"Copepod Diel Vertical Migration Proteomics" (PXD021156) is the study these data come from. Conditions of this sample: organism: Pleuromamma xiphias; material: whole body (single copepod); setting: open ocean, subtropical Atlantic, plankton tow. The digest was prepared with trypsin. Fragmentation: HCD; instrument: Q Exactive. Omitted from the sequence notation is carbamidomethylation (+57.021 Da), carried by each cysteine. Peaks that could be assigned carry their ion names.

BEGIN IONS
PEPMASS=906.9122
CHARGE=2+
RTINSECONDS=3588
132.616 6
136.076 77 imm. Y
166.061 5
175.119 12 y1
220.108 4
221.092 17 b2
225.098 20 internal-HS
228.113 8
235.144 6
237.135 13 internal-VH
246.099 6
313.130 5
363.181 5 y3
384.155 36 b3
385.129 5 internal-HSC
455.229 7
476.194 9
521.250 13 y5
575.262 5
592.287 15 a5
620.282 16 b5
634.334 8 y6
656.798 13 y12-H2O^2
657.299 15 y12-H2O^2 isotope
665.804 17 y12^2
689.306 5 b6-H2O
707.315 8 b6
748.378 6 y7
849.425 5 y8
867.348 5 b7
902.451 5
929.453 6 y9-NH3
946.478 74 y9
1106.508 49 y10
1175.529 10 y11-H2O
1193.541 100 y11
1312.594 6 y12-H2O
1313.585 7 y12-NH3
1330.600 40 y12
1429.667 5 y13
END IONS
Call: YGYVHSCPTNLGTGMR
Posterior probability: 99%
Mods: only the fixed ones; Calculated monoisotopic mass: 1811.8083 Da; Matched intensity: 90%; Neutral mass: 1811.810 Da; Residues whose order the peaks leave open: Y1-G2, G12-T13, G14-M15